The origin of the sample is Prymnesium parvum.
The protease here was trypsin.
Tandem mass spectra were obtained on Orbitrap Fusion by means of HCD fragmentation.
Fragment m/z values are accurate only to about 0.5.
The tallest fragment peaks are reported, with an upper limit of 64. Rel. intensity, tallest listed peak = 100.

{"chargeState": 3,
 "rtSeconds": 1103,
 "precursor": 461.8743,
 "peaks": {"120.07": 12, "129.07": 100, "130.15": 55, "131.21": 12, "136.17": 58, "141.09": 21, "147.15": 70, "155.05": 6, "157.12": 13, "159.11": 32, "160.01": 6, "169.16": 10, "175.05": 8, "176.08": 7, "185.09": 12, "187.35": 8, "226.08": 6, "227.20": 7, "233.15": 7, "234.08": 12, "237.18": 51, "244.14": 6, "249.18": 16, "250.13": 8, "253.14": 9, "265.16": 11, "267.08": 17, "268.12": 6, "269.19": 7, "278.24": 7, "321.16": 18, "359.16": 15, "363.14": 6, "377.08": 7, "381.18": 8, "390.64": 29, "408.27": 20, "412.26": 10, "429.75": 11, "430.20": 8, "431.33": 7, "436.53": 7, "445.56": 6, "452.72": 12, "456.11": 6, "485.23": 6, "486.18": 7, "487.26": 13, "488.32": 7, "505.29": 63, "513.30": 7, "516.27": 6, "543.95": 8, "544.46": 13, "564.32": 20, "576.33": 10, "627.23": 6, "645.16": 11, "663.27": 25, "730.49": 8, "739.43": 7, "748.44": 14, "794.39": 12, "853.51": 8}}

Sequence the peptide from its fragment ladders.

Precursor m/z = 461.8743, charge = 3+, neutral mass = 1382.601 Da.

y series | from C-terminus | start H2O + H+ (19.018):
y1 147.15: +128.13 = K/Q
y2 234.08: +86.93 = S
y3 321.16: +87.08 = S
y4 408.27: +87.11 = S
y5 505.29: +97.02 = P
y6 576.33: +71.04 = A
y7 739.43: +163.10 = Y
y8 853.51: +114.08 = N
Difference between MH+ and the last y ion: 530.10 = a stretch that the mass alone does not identify

Start at 1.007 (a proton) and follow the b series from the N-terminus:
b2 265.16: +264.15 = possibly T + Y (order not shown)
b? 645.16: +380.00 = a stretch that the mass alone does not identify

From b 265.16, y 853.51 and the neutral mass: 265.95 = possibly E + H (order not shown)

Result: (264.15 Da)(265.95 Da)NYAPSSS(K/Q), incomplete where a mass is shown.

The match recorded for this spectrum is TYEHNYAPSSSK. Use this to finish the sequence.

Gap 264.15 -> TY (264.111)
Gap 265.95 -> EH (266.102)
Whole peptide: calculated 1382.610 Da, measured 1382.601.

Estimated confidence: high, 99%
Assignments: 129.07 (y1-H2O), 147.15 (y1), 505.29 (y5), 136.17 (imm(Y)), 237.18 (a2), 408.27 (y4), 321.16 (y3), 234.08 (y2), 645.16 (b5), 265.16 (b2), 576.33 (y6), 253.14 (y5²⁺), 853.51 (y8), 513.30 (b4-H2O), 739.43 (y7), 627.23 (b5-H2O)